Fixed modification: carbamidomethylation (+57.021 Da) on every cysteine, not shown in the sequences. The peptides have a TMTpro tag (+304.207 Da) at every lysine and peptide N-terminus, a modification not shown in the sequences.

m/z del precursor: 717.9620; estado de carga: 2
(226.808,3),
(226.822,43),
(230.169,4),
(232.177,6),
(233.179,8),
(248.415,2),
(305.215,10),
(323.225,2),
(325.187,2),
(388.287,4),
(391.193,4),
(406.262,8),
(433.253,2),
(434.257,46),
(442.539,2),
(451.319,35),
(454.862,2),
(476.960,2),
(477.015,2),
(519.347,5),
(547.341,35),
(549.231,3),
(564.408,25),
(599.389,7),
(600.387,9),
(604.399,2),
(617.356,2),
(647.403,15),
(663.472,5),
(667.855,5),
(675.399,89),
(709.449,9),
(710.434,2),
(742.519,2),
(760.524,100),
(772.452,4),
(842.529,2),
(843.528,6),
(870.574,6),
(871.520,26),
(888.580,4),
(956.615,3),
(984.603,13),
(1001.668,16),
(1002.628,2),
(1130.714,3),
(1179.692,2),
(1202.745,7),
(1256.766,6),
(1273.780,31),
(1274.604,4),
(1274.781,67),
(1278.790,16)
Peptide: ELQPVLK [secure]
Molecular formula: C54[13C]14H117N11[15N]4O17; Calculated mass: 1433.9103 Da; Precursor mass error: -0.6 ppm; Intensity explained: 64%; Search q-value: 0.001; Precursor neutral mass: 1433.909 Da
Fragment annotation: y4 760.524, b3 675.399, b1 434.257, b2 547.341, y1 451.319, b5 871.520, y2 564.408, y6 1001.668, a3 647.403, b6 984.603, whole tag 305.215, precursor-NH3++ 709.449, a1 406.262, a5 843.528, a2 519.347, y3 663.472, y5 888.580, b4 772.452, a6 956.615, y4-H2O 742.519, internal-QPV 325.187

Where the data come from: The digestion used trypsin. The peptides were measured on Orbitrap Fusion Lumos.